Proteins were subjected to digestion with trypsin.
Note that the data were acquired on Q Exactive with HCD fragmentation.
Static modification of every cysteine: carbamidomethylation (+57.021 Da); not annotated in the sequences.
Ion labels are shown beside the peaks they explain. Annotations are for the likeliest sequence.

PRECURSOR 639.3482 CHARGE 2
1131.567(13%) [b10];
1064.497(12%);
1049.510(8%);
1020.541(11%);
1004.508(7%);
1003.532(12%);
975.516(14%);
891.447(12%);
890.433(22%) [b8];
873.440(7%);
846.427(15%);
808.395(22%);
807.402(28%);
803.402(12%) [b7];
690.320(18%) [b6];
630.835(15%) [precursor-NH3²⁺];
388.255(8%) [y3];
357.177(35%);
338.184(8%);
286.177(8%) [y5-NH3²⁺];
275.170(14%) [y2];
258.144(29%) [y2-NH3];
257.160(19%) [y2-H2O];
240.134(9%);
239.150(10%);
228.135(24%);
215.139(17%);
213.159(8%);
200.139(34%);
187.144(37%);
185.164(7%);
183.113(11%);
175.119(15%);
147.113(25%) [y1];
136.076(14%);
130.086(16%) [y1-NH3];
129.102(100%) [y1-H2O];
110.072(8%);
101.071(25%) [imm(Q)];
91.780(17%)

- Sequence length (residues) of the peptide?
  11 residues.

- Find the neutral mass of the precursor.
  1276.682 Da, found by subtracting 1.00728 from the m/z and multiplying the difference by 2.

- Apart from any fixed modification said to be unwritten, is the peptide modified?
  No, there is none to report.

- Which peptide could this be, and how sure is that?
  RFDEAALSIQK, 99%

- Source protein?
  Gamma-soluble NSF attachment protein (Napg, Q9CWZ7), residues 169 to 179.